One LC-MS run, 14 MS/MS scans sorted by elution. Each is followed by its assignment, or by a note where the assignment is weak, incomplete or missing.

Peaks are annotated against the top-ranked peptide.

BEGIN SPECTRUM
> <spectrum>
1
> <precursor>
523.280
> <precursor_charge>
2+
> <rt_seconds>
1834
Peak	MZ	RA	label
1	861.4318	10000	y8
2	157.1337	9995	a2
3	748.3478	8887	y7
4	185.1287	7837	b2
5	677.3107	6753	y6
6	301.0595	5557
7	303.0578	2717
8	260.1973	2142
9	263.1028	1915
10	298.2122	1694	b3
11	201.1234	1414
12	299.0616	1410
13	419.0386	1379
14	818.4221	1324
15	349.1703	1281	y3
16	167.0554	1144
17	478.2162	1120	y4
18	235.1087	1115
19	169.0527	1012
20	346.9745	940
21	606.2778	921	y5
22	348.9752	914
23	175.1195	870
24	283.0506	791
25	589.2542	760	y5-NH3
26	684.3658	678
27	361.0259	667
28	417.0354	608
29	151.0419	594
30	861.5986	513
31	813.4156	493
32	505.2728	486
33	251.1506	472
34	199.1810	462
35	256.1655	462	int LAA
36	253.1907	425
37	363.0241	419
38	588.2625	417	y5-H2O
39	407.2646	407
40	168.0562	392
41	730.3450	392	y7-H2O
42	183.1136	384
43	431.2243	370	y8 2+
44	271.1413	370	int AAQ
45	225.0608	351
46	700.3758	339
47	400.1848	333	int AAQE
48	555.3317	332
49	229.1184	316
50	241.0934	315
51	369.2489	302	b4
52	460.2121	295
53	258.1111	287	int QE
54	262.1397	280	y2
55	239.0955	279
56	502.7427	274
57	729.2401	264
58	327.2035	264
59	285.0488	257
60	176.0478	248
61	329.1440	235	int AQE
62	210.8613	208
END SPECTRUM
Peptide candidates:
* AILAAQESDK [0.99]
Mods: none
Molecular formula: C44H76N12O17
Protein: Endonuclease III (mutY3, O66786)
Residues: 54-63
Species: Aquifex aeolicus
Peptide ends: one end was not made by the enzyme

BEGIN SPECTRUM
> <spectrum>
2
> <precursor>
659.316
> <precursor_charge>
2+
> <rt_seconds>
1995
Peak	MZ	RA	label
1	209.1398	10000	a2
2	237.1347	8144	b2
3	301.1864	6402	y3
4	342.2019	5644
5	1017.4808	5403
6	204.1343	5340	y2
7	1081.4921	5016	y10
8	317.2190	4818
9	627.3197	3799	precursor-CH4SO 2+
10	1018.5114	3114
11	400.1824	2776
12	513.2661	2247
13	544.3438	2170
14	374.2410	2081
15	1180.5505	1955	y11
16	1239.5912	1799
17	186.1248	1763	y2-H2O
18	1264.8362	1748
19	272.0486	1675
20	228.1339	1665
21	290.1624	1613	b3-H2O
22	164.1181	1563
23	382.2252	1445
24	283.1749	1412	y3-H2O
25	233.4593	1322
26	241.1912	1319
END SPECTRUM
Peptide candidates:
* HVAEQFTGM[Oxidation]PGK [0.75]

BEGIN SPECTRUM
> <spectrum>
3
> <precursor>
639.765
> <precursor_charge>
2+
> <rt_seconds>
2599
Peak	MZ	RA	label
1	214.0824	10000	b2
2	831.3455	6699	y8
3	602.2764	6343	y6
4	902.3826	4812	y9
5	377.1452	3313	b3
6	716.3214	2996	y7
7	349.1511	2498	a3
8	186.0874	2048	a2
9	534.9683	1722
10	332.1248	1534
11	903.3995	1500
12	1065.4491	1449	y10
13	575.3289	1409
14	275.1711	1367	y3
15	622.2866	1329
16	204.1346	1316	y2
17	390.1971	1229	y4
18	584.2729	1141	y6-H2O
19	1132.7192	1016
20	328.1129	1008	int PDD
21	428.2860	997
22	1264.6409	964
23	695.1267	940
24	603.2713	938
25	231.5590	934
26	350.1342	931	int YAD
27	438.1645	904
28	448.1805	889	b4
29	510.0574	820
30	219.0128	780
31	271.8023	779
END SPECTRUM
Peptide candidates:
* [Formyl]-GQYADNPDDAGK [0.90]
Mods: formylation on the N-terminus
Molecular formula: C52H75N15O23
Protein: Putative carboxymethylenebutenolidase (aq_1997, O67802)
Residues: 66-77
Species: Aquifex aeolicus

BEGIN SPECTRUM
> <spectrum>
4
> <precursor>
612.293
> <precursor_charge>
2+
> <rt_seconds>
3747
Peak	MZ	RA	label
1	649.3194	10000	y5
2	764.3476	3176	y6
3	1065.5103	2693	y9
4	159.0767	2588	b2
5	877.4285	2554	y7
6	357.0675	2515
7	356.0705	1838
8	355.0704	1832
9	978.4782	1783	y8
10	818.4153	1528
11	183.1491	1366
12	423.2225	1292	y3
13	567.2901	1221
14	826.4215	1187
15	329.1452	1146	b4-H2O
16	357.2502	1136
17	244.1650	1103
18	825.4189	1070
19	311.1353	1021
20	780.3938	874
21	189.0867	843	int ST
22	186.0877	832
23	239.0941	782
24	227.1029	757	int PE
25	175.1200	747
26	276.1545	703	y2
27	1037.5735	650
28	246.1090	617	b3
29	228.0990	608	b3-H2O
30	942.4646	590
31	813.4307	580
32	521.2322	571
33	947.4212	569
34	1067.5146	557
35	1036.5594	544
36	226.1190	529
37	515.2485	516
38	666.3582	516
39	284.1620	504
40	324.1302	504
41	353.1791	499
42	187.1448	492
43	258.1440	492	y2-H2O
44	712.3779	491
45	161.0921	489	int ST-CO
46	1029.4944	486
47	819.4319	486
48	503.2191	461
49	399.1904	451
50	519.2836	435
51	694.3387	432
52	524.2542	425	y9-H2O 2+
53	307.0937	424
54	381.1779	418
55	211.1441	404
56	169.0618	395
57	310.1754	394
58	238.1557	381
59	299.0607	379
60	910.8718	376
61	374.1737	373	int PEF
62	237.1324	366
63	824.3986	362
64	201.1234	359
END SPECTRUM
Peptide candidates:
* SASTLDPEFEK [0.99]
Mods: none
Molecular formula: C53H82N12O21
Protein: Large ribosomal subunit protein uL18 (rplR, O67564)
Residues: 55-65
Species: Aquifex aeolicus
Peptide ends: one end was not made by the enzyme

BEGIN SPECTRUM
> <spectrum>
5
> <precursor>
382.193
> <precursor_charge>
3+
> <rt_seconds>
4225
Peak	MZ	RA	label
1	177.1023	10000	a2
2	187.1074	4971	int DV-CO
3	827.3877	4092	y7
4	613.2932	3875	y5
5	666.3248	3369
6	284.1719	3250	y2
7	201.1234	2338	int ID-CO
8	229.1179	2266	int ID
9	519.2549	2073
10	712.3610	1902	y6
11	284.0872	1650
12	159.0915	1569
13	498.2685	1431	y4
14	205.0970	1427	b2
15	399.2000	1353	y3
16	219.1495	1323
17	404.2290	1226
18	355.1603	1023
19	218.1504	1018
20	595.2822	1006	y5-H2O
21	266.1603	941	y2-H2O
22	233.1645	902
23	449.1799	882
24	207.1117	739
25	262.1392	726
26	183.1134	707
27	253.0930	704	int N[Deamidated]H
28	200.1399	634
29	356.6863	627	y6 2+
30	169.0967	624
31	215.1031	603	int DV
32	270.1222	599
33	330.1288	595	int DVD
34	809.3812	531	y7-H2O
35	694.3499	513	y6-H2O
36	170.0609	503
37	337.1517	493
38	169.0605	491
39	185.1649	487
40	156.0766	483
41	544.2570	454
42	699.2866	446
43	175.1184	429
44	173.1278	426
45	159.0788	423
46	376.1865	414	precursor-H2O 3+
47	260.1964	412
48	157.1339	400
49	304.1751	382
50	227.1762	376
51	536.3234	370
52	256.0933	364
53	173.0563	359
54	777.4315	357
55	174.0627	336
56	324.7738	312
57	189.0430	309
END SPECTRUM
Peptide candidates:
* GFIDVDVN[Deamidated]HK [0.99]
Mods: deamidation on N8
Molecular formula: C51H77N13O17
Protein: Uncharacterized protein aq_545 (aq_545, O66822)
Residues: 301-310
Species: Aquifex aeolicus

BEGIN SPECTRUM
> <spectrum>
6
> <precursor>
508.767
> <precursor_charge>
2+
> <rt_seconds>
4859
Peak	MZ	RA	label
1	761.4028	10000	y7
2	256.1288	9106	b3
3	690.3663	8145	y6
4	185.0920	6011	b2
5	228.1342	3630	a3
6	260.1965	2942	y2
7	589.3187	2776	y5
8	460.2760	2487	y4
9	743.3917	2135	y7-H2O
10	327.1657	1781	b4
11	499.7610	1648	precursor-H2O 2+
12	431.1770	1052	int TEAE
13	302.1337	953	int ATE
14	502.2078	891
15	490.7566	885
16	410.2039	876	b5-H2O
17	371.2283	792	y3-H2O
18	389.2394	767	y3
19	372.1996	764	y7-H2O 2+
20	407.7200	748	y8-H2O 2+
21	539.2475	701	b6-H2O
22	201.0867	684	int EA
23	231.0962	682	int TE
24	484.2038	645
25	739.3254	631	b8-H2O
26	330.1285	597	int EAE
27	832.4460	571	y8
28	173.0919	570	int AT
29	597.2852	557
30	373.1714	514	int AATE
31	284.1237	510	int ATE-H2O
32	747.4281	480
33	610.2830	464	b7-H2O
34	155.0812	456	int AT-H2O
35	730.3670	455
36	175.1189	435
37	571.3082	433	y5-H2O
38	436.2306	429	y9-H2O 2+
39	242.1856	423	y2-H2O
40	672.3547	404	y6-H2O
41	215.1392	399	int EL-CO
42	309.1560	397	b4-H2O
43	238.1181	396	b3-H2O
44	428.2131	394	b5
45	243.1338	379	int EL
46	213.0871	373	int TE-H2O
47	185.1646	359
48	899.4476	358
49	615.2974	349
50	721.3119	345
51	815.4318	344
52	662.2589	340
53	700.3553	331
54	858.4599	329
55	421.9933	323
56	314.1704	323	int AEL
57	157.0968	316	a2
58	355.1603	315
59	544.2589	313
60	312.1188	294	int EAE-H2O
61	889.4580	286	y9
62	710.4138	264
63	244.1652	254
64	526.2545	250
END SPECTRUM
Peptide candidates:
* [Formyl]-VGAATEAELK [0.90]
Mods: formylation on the N-terminus
Molecular formula: C43H73N11O17
Protein: Chaperonin GroEL (groEL, O67943)
Residues: 381-390
Species: Aquifex aeolicus

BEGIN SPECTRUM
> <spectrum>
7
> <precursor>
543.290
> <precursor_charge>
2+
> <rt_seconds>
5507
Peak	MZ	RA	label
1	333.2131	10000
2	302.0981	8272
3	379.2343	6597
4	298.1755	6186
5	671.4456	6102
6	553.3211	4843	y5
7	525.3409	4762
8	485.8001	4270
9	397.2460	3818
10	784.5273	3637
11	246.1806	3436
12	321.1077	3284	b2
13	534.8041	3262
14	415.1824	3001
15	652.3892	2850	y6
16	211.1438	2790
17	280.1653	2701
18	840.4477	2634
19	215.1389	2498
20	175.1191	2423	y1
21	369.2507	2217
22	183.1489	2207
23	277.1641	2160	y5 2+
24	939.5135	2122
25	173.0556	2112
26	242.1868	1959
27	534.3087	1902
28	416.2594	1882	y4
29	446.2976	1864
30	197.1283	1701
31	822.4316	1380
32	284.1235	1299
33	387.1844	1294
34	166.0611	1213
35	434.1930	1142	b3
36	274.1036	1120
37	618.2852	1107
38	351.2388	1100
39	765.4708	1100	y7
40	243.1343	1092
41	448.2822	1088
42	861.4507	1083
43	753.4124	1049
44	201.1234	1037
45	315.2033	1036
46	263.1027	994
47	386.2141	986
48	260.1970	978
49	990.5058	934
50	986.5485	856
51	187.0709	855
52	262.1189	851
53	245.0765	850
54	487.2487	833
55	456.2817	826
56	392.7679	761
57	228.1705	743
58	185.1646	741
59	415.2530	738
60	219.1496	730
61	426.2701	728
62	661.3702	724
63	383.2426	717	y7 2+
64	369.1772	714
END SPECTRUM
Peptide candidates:
* [Formyl]-YELVHAAVR [0.30]

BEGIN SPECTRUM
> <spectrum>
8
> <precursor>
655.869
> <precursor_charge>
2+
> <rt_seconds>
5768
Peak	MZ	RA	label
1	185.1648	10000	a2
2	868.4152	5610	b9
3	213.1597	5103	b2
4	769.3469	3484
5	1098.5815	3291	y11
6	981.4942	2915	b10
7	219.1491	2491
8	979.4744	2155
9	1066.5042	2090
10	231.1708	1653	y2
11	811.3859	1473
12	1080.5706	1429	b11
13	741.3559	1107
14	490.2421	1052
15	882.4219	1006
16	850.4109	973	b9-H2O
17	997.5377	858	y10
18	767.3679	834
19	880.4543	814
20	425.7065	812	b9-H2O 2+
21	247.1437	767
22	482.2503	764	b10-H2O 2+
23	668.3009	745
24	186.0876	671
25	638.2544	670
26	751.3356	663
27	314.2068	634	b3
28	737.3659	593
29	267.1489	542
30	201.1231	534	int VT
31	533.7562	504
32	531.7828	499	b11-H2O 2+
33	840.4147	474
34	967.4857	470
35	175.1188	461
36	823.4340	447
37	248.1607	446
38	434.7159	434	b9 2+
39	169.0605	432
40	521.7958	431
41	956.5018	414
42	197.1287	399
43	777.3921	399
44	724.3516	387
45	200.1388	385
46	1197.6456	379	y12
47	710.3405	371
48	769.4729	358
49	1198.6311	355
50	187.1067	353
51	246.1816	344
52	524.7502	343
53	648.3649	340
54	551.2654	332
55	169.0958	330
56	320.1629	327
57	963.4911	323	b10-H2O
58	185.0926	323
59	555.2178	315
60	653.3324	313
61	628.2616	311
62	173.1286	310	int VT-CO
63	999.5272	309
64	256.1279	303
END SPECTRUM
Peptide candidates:
* IVTGGTDSHIVLV [0.99]
Mods: none
Molecular formula: C58H99N15O19
Protein: Serine hydroxymethyltransferase (glyA, O66776)
Residues: 303-315
Species: Aquifex aeolicus
Peptide ends: one end was not made by the enzyme

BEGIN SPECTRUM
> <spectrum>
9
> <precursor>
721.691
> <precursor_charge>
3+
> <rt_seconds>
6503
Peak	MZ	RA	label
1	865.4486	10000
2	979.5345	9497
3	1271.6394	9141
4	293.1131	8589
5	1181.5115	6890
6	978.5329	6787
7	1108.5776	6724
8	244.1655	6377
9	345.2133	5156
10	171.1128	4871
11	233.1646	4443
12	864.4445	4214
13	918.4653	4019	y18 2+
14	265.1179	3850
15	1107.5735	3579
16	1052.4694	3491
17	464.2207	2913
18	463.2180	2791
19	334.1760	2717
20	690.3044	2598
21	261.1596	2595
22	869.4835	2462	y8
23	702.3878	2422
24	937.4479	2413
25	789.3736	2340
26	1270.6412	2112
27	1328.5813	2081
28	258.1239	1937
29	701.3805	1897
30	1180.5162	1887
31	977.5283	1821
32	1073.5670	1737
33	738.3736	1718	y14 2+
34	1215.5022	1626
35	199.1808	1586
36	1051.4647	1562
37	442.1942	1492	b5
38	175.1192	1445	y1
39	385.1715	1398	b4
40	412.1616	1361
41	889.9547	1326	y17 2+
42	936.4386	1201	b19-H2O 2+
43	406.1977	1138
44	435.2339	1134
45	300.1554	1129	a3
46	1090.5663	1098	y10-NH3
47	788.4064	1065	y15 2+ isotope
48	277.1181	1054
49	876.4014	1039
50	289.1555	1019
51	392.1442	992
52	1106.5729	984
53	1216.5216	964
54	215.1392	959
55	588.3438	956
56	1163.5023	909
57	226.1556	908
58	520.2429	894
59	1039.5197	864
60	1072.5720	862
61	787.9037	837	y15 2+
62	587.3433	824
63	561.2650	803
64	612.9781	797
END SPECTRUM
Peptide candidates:
* [Formyl]-ADIGGFVGHSSTHPDVVNAVR [0.40]

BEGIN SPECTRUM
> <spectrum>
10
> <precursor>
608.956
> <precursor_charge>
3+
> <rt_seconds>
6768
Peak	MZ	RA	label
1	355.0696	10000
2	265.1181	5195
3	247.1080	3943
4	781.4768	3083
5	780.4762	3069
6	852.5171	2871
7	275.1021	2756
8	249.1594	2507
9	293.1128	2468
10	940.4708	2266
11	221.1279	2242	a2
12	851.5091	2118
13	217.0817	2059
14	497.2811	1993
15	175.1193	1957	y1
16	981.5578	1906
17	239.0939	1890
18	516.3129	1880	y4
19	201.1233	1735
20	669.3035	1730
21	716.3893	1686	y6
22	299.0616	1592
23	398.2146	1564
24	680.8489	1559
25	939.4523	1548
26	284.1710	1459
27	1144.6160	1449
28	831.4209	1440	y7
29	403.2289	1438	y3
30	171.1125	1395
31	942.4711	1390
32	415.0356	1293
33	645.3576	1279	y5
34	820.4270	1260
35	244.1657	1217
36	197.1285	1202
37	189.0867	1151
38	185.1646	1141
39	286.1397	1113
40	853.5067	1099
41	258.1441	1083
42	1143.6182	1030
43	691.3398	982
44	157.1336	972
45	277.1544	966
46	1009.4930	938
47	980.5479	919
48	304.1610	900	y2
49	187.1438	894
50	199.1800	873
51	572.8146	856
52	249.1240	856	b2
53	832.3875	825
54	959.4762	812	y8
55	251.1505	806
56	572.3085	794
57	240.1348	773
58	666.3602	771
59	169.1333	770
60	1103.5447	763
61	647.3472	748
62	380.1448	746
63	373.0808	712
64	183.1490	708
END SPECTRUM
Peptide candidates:
* TFEPVYEQDAEIVER [0.90]
Mods: none
Molecular formula: C81H121N19O29
Protein: Probable S-adenosylmethionine synthase (mat, O67275)
Residues: 10-24
Species: Aquifex aeolicus
Peptide ends: one end was not made by the enzyme

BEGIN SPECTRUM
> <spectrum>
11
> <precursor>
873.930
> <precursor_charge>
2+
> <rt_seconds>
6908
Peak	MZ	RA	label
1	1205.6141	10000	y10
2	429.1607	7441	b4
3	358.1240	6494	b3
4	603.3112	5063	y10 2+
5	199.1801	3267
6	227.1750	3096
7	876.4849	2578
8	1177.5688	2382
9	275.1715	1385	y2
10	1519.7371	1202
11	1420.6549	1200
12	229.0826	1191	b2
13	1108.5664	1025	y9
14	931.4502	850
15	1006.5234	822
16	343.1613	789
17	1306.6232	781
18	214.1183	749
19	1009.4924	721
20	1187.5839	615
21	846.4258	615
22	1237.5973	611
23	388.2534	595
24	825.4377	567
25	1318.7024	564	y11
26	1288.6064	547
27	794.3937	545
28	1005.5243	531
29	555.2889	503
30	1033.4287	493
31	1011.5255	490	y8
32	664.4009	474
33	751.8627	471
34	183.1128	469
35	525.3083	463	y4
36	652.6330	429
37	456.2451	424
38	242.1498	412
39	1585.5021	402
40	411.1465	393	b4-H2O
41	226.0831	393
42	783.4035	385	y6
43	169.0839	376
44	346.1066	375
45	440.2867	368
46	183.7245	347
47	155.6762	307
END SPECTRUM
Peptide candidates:
* [Formyl]-AEEALPPLDEELHQK [0.90]
Mods: formylation on the N-terminus
Molecular formula: C76H119N19O28
Protein: Uncharacterized protein aq_616 (aq_616, O66868)
Residues: 112-126
Species: Aquifex aeolicus

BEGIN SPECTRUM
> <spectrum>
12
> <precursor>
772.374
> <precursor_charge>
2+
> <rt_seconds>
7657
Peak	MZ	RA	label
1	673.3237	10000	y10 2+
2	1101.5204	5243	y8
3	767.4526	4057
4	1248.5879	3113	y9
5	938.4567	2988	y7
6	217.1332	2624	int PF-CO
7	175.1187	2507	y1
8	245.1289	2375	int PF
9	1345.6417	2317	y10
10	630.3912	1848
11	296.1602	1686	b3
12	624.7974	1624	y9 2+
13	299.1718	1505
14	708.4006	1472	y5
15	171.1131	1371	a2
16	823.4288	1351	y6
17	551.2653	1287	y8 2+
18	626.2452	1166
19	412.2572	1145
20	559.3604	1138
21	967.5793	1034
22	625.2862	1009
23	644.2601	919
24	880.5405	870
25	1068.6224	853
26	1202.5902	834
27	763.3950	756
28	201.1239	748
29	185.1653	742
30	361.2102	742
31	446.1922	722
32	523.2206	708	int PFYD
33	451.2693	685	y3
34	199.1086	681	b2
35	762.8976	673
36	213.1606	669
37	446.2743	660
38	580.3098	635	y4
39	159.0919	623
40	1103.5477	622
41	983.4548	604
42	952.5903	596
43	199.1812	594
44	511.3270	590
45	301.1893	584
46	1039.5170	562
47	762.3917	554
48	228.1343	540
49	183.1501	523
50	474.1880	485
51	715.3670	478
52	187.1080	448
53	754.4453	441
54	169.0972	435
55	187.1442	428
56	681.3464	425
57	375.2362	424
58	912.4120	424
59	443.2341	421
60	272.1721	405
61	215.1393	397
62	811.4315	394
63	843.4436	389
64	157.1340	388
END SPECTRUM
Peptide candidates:
* [Formyl]-GIPFYDDKELYR [0.85]
Mods: formylation on the N-terminus
Molecular formula: C72H102N16O22
Protein: N(4)-bis(aminopropyl)spermidine synthase (bpsA, O67635)
Residues: 102-113
Species: Aquifex aeolicus

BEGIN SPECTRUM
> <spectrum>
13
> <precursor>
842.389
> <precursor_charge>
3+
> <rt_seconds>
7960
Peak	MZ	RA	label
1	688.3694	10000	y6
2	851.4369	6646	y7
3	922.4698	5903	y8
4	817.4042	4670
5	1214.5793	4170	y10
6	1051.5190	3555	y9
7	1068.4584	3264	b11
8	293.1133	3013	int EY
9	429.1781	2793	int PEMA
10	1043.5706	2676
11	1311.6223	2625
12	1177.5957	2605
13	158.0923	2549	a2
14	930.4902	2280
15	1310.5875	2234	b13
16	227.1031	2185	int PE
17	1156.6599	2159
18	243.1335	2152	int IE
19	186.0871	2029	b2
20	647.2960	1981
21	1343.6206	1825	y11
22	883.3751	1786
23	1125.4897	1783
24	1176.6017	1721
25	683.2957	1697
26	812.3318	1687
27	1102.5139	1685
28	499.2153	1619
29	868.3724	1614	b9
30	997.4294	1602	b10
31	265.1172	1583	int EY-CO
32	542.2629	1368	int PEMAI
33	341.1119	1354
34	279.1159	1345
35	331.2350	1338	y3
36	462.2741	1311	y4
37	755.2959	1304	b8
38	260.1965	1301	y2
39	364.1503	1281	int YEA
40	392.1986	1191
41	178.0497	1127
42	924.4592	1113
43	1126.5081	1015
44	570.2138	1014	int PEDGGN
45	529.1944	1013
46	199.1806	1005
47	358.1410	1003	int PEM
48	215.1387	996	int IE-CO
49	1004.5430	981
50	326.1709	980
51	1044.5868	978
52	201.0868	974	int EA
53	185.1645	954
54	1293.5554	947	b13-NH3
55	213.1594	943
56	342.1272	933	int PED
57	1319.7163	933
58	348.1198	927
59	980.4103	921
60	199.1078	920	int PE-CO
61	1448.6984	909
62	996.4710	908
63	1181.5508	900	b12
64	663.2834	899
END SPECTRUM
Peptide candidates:
* NAPEDGGNIEALEYEAYPEMAIK with an M+1 precursor [0.99]
Mods: none
Molecular formula: C110H166N26O40S
Protein: Molybdopterin synthase catalytic subunit (moaE, O67928)
Residues: 43-65
Species: Aquifex aeolicus

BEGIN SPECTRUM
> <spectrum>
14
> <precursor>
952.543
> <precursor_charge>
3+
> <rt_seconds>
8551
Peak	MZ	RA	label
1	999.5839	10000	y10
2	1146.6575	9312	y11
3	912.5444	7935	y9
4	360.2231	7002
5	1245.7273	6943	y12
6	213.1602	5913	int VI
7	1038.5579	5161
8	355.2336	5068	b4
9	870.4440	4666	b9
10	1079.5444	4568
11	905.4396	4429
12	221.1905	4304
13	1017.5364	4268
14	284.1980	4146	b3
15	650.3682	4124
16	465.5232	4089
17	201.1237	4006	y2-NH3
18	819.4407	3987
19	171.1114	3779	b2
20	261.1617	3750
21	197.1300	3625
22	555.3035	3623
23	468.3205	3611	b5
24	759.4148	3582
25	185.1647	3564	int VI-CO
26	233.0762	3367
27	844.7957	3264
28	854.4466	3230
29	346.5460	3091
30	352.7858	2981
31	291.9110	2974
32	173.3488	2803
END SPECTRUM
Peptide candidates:
* AVIALESEGIPTNVTLVFSPTQALLAAK with an M+2 precursor [0.90]
Mods: none
Molecular formula: C130H217N31O40
Protein: Probable transaldolase (tal, O66520)
Residues: 93-120
Species: Aquifex aeolicus

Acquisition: The sample was prepared from Aquifex aeolicus. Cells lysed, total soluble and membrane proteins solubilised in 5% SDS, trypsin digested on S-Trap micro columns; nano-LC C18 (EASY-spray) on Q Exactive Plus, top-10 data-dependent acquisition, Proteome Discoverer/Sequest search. The sample: strain: VF5; material: cells; medium: SME mineral medium with thiosulfate under H2/CO2; time: late exponential phase; extract: total protein extract (5% SDS), S-Trap digestion. The peptides come from proteins digested with trypsin. Fragmentation mode: HCD.